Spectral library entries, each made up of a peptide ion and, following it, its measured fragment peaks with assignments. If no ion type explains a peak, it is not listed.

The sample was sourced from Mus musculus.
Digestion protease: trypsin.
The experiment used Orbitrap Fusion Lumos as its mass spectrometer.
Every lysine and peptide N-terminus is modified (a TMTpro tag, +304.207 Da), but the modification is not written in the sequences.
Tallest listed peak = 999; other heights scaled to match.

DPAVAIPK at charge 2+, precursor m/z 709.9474
169.097 46 int(PA)
268.165 59 int(PAV)
305.214 135 tag ion
339.202 135 int(PAVA)
420.241 834 b(1)+
451.319 151 y(1)+
452.287 40 int(PAVAI)
517.293 35 b(2)+
548.372 999 y(2)+
560.336 43 a(3)+
588.330 135 b(3)+
659.403 37 a(4)+
661.456 81 y(3)+
687.399 163 b(4)+
732.494 71 y(4)+
758.435 240 b(5)+
843.527 29 a(6)+
871.521 182 b(6)+
999.651 39 y(7)+
Confidence in the match: 99%